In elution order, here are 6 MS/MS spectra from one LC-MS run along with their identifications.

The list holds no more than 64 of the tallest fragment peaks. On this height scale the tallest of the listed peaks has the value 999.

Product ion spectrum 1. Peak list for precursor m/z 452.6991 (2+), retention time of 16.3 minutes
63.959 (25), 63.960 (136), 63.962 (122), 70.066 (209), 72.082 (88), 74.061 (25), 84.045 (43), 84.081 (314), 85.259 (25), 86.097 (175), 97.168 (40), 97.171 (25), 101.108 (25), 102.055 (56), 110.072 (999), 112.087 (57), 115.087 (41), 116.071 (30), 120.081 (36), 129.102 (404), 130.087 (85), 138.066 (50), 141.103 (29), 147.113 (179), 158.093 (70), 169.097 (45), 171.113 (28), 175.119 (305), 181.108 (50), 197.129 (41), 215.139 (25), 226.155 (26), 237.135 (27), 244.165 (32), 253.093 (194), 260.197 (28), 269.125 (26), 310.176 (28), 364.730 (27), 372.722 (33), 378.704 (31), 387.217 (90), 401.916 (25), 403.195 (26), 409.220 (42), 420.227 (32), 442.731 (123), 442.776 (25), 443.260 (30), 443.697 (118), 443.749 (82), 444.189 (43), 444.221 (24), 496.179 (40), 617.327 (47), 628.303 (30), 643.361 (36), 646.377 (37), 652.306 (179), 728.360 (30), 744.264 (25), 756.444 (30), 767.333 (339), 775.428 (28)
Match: HDNESFR (fairly high)
Chemical formula: C37H53N13O14
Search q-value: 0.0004
Neutral mass: 903.384 Da
Assignments: {"Imm-E-H2O": 84.045, "Imm-E": 102.055, "Imm-H": 110.072, "Imm-R-NH3": 112.087, "Imm-F": 120.081, "y1-NH3+": 158.093, "y1+": 175.119, "b2+": 253.093, "y3+": 409.220, "p-H2O++": 443.697, "p-NH3++": 444.189, "b4+": 496.179, "y5+": 652.306, "y6+": 767.333}

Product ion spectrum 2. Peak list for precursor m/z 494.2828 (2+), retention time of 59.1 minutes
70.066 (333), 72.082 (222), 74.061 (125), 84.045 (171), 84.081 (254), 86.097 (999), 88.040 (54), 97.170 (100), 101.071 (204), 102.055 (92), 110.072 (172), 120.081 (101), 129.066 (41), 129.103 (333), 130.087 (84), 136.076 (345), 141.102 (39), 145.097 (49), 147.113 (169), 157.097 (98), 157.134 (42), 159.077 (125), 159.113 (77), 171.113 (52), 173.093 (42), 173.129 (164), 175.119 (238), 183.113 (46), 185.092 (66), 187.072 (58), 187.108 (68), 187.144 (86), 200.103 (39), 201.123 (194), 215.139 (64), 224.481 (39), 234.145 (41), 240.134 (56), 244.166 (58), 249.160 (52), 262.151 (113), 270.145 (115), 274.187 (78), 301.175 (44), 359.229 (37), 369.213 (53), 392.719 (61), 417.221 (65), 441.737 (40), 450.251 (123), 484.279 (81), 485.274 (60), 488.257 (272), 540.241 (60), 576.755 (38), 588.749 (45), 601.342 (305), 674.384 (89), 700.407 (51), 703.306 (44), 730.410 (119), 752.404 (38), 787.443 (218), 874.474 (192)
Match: ISSVLAQNR (high)
Chemical formula: C41H74N14O14
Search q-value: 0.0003
Neutral mass: 986.551 Da
Assignments: {"Imm-V": 72.082, "Imm-Q-NH3": 84.045, "Imm-L/I": 86.097, "Imm-Q": 101.071, "int SV-CO": 159.113, "a2+": 173.129, "y1+": 175.119, "b2-H2O+": 183.113, "int SV": 187.108, "int AQ": 200.103, "b2+": 201.123, "b3-H2O+": 270.145, "y5++": 301.175, "b4-H2O+": 369.213, "y3+": 417.221, "p-H2O++": 485.274, "y4+": 488.257, "y5+": 601.342, "y6+": 700.407, "y7+": 787.443, "y8+": 874.474}

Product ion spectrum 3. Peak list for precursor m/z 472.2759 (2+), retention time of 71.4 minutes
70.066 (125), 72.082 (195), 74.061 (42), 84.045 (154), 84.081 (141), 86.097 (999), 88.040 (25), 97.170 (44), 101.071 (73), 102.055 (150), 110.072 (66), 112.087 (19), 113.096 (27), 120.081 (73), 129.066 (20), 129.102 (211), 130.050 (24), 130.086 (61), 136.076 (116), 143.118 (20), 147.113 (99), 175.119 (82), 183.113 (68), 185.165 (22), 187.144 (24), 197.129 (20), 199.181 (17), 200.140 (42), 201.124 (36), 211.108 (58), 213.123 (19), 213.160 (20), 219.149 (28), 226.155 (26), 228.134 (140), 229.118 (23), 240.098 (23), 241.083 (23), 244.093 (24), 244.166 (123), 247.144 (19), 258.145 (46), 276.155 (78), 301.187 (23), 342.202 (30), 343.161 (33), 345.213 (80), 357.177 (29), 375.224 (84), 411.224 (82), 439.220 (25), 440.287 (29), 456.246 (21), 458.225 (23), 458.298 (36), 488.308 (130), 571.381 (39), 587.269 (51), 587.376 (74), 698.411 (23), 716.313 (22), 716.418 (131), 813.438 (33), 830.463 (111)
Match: LNEVIVEK (high)
Chemical formula: C42H74N10O14
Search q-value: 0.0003
Neutral mass: 942.537 Da
Assignments: {"Imm-V": 72.082, "Imm-E-H2O": 84.045, "Imm-K-NH3": 84.081, "Imm-L/I": 86.097, "Imm-E": 102.055, "y1-H2O+": 129.102, "y1-NH3+": 130.086, "y1+": 147.113, "int VI-CO": 185.165, "a2+": 200.140, "int EV-CO": 201.124, "b2-NH3+": 211.108, "int VI": 213.160, "b2+": 228.134, "int EV": 229.118, "int NE": 244.093, "y2-H2O+": 258.145, "y2+": 276.155, "int EVI": 342.202, "int NEV": 343.161, "b3+": 357.177, "y3+": 375.224, "b4-NH3+": 439.220, "b4+": 456.246, "y4+": 488.308, "y5+": 587.376, "y6-H2O+": 698.411, "y6+": 716.418, "y7-NH3+": 813.438, "y7+": 830.463}

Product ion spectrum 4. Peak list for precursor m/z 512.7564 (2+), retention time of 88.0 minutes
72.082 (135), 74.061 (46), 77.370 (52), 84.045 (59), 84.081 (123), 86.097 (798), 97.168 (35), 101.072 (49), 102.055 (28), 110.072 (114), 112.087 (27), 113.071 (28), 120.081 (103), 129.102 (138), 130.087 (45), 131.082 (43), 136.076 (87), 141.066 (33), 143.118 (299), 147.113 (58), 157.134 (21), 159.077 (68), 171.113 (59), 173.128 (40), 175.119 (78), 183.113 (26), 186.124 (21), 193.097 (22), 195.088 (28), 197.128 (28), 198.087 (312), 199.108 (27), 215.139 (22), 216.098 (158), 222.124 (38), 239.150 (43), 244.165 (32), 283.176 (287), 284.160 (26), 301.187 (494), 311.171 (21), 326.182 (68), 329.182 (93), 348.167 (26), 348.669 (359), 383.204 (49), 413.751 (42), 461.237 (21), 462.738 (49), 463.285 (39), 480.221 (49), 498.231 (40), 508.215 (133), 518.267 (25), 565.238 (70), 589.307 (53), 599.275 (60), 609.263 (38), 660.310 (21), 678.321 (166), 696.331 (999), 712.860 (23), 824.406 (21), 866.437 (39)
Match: GTGIPTDGHGL (high)
Chemical formula: C43H69N13O16
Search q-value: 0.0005
Neutral mass: 1023.498 Da
Assignments: {"Imm-T": 74.061, "Imm-L/I": 86.097, "Imm-H": 110.072, "a2+": 131.082, "b2-H2O+": 141.066, "b2+": 159.077, "y2-H2O+": 171.113, "int GH": 195.088, "b3-H2O+": 198.087, "int PT": 199.108, "b3+": 216.098, "a4+": 301.187, "b4-H2O+": 311.171, "y3+": 326.182, "b4+": 329.182, "y7++": 348.669, "y4+": 383.204, "y5-H2O+": 480.221, "y5+": 498.231, "int PTDGH": 508.215, "int PTDGHG": 565.238, "y6+": 599.275, "y7-H2O+": 678.321, "y7+": 696.331, "y9+": 866.437}

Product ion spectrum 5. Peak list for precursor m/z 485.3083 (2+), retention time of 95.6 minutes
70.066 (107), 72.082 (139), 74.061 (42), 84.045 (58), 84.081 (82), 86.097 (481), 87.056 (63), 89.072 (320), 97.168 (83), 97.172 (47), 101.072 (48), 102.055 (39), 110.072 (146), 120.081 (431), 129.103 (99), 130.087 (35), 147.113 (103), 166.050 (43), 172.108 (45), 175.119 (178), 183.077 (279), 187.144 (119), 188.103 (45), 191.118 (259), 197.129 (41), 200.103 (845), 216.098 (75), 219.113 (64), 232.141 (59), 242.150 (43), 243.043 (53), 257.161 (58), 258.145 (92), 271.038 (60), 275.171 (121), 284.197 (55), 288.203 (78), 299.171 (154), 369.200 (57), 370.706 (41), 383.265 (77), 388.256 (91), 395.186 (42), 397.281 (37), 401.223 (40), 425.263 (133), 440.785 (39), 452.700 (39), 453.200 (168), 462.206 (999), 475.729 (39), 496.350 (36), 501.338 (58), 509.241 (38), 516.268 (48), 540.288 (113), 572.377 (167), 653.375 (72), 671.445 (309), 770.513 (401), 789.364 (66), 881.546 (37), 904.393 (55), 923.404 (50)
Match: AQVVALIQK (high)
Chemical formula: C44H80N12O12
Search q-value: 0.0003
Neutral mass: 968.602 Da
Assignments: {"Imm-V": 72.082, "Imm-Q-NH3": 84.045, "Imm-K-NH3": 84.081, "Imm-L/I": 86.097, "Imm-Q": 101.072, "y1-H2O+": 129.103, "y1-NH3+": 130.087, "y1+": 147.113, "a2+": 172.108, "b2-NH3+": 183.077, "b2+": 200.103, "int IQ": 242.150, "y2-H2O+": 257.161, "y2-NH3+": 258.145, "y2+": 275.171, "int VAL": 284.197, "b3+": 299.171, "int VVAL": 383.265, "y3+": 388.256, "int VALI": 397.281, "y4+": 501.338, "y5+": 572.377, "y6+": 671.445, "y7+": 770.513, "y8-NH3+": 881.546}

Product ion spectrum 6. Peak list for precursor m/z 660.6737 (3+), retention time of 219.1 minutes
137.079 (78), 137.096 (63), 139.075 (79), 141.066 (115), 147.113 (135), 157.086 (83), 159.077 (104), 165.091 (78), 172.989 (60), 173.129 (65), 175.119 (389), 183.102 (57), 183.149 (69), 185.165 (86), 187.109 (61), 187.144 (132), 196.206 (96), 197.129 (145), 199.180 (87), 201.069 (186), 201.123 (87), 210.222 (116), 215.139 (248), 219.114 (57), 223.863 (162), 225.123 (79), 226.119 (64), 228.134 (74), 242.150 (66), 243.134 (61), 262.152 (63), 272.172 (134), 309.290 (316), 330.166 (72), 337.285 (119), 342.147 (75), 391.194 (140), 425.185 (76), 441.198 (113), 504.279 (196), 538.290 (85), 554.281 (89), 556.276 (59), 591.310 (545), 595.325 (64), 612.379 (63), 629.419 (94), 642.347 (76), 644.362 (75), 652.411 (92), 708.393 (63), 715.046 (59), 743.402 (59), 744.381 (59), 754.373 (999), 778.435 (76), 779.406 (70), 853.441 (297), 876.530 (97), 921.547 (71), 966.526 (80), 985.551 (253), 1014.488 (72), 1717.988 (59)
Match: EIDTLLTC(nem)LVYSITDR (high)
Chemical formula: C87H142N20O30S
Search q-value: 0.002
Neutral mass: 1978.999 Da
Assignments: {"int SI-CO": 173.129, "y1+": 175.119, "int SI": 201.123, "a2+": 215.139, "b2-H2O+": 225.123, "b2+": 243.134, "a3+": 330.166, "int C(nem)L": 342.147, "y3+": 391.194, "b4-H2O+": 441.198, "y4+": 504.279, "b5-H2O+": 554.281, "int LLTC(nem)": 556.276, "y5+": 591.310, "y6+": 754.373, "y7+": 853.441, "y8+": 966.526, "b8+": 1014.488}

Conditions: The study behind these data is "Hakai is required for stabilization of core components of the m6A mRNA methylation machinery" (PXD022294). The origin of the sample is Drosophila melanogaster. The sample: strain: S2R+; material: cells; genotype: control knockdown (lacZ dsRNA). Peptides were generated by digestion with trypsin. Instrument: Q Exactive Plus; fragmentation: HCD.